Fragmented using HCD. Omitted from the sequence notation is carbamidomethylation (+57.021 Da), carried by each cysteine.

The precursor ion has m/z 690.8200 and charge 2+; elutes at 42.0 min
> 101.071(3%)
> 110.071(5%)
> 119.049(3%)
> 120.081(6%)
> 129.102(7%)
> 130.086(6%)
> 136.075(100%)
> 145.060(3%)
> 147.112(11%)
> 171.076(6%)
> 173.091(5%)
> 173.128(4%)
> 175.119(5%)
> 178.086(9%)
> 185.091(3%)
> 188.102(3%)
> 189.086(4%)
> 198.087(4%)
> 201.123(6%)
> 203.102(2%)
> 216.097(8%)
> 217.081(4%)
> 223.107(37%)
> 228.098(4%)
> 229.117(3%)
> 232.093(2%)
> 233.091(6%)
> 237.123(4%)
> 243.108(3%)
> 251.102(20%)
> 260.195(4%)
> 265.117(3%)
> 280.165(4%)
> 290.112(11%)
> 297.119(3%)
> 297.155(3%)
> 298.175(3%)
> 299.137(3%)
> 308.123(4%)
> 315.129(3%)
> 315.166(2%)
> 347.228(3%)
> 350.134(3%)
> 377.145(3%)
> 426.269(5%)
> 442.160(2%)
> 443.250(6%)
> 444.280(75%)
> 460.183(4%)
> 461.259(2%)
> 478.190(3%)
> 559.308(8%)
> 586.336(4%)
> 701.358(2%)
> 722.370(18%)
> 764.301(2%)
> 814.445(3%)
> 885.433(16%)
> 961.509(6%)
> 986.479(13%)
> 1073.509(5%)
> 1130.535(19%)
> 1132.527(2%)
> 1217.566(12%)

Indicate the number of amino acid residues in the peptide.
The peptide has 12 residues.

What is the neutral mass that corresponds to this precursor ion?
It is 1379.625 Da, since (m/z − 1.00728) × 2 gives that value.

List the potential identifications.
1) YSGSTYYN(+0.98)PSLK: 0.99

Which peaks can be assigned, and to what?
| m/z | ion |
|---|---|
| 129.102 | y1-H2O |
| 130.086 | y1-NH3 |
| 136.075 | imm. Y |
| 145.060 | internal SG |
| 147.112 | y1 |
| 171.076 | internal ST-H2O |
| 173.128 | internal SL-CO |
| 185.091 | internal PS |
| 189.086 | internal ST |
| 201.123 | internal SL |
| 223.107 | a2 |
| 232.093 | internal SGS |
| 233.091 | b2-H2O |
| 237.123 | internal TY-CO |
| 251.102 | b2 |
| 260.195 | y2 |
| 265.117 | internal TY |
| 280.165 | internal PSL-H2O |
| 290.112 | b3-H2O |
| 298.175 | internal PSL |
| 308.123 | b3 |
| 347.228 | y3 |
| 377.145 | b4-H2O |
| 426.269 | y4-H2O |
| 442.160 | internal YYN(+0.98) |
| 444.280 | y4 |
| 478.190 | b5-H2O |
| 559.308 | y5 |
| 722.370 | y6 |
| 885.433 | y7 |
| 986.479 | y8 |
| 1073.509 | y9 |
| 1130.535 | y10 |
| 1217.566 | y11 |

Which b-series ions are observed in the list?
b2 and b3.

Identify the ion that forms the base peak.
m/z 136.075 is labelled imm. Y, which refers to the immonium ion of tyrosine.

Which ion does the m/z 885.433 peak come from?
It is y7 at m/z 885.433: the last 7 residues (YYNPSLK), charge 1+.

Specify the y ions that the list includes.
y1, y2, y3, y4, y5, y6, y7, y8, y9, y10 and y11.